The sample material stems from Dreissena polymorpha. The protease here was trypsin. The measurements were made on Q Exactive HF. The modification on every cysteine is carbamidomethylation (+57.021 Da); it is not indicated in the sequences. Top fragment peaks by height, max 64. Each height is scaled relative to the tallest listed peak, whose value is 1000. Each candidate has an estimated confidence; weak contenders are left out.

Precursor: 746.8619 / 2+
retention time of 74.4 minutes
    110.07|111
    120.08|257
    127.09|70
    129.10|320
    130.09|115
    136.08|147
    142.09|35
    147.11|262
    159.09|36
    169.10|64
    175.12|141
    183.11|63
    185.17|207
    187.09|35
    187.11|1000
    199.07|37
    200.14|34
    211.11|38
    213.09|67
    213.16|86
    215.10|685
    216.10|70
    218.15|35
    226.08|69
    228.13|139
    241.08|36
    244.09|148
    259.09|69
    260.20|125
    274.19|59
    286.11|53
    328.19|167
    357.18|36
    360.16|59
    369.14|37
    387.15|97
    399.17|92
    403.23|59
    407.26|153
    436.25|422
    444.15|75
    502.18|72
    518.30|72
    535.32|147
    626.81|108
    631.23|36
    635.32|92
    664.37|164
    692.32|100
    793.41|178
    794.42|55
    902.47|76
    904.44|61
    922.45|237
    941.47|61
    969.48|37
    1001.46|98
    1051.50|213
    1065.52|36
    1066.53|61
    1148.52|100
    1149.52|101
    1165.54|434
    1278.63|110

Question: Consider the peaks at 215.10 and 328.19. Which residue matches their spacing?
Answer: gap=113.09; residue=leucine or isoleucine (L/I); residue mass=113.08

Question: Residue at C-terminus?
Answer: Lysine, K.

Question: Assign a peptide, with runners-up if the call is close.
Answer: DVINEEEEQFLK
Estimated probability: 99%
Alternatives: nothing close

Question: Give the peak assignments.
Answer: imm(F) (120.08) | y1-H2O (129.10) | y1-NH3 (130.09) | y1 (147.11) | int(VI-CO) (185.17) | a2 (187.11) | int(IN-CO) (200.14) | int(VI) (213.16) | b2 (215.10) | int(NE-CO) (216.10) | int(NE-H2O) (226.08) | int(IN) (228.13) | int(EE-H2O) (241.08) | int(NE) (244.09) | int(EE) (259.09) | y2 (260.20) | b3 (328.19) | int(INE) (357.18) | int(EEQ-H2O) (369.14) | int(EEQ) (387.15) | y3 (407.26) | int(NEEE) (502.18) | y4-NH3 (518.30) | y4 (535.32) | y5 (664.37) | y6 (793.41) | y7-H2O (904.44) | y7 (922.45) | y8 (1051.50) | y9-NH3 (1148.52) | y9-NH3 13C (1149.52) | y9 (1165.54) | y10 (1278.63)

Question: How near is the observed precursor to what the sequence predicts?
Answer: Referenced to the computed m/z of 746.8619, the error is 0.0 ppm.

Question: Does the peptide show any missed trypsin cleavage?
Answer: Zero missed sites.

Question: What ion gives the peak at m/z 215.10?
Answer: m/z 215.10: b2, the first 2 residues (DV), charge 1+.

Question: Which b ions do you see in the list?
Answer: b2 and b3.